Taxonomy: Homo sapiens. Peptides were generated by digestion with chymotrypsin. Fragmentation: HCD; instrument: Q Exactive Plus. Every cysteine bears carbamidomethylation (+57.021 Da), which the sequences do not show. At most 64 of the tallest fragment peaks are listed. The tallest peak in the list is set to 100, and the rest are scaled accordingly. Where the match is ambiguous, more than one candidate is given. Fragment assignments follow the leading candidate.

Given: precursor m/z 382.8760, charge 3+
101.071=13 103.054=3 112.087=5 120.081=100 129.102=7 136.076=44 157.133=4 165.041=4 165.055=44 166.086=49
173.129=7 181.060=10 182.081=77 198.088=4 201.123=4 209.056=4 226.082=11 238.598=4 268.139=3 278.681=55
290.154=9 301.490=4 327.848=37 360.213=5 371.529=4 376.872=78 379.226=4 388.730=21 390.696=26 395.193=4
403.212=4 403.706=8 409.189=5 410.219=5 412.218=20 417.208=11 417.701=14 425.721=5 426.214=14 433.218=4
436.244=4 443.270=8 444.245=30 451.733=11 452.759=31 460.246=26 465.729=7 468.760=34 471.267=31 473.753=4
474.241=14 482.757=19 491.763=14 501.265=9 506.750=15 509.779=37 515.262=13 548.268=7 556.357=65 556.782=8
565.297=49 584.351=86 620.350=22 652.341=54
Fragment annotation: 101.071 -> a1, 112.087 -> imm(R-NH3), 120.081 -> imm(F), 166.086 -> y1, 226.082 -> b2-NH3, 376.872 -> p-H2O+++, 388.730 -> y7++, 390.696 -> b7-NH3++, 425.721 -> b8-H2O++, 426.214 -> b8-NH3++, 444.245 -> y8-NH3++, 452.759 -> y8++, 482.757 -> b9-NH3++, 501.265 -> y9-NH3++, 509.779 -> y9++, 620.350 -> y6
Possible peptides:
1) QNQRGGRALF (0.99)
Calculated mass: 1145.6054 Da
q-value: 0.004
Source protein: Ferritin light chain (FTL, P02792)
Protein positions: 70-79
Protein's organism: Homo sapiens